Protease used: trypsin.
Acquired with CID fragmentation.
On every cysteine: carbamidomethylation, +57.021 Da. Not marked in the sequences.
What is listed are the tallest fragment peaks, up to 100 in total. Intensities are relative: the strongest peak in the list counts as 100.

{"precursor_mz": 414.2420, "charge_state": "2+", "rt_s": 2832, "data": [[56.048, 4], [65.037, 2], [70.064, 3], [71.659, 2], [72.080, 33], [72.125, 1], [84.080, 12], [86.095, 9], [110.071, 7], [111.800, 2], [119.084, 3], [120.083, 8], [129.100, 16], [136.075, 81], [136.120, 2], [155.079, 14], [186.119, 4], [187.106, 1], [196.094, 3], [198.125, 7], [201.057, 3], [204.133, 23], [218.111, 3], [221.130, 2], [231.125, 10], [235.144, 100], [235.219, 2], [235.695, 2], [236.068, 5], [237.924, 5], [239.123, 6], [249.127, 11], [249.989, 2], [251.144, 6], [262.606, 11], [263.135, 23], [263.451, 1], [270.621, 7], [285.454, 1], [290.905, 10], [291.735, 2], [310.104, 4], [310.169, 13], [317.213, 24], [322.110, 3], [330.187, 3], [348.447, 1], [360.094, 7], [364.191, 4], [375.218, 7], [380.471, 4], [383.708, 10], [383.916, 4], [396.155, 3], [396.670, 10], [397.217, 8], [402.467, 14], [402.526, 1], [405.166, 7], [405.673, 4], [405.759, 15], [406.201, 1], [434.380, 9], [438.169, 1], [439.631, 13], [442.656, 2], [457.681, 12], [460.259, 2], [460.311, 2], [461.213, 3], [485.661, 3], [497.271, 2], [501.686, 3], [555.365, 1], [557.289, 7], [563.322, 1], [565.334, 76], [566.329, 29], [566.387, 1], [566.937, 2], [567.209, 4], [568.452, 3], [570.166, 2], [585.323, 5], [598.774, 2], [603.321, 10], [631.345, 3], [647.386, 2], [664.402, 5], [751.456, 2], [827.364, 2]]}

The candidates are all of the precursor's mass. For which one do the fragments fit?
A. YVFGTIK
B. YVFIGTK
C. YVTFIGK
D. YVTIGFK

It's C: YVTFIGK. Matches among the b and y ions: 3 for A, 3 for B, 6 for C and 4 for D.

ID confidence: good
Fragment annotation:
* 204.133 = y(2)
* 317.213 = y(3)
* 565.334 = y(5)
* 664.402 = y(6)
* 263.135 = b(2)
* 364.191 = b(3)
* 129.100 = y(1)-H2O
* 187.106 = y(2)-NH3
* 647.386 = y(6)-NH3
* 235.144 = a(2)
* 72.080 = Imm-V
* 84.080 = Imm-K-NH3
* 86.095 = Imm-L/I
* 120.083 = Imm-F
* 136.075 = Imm-Y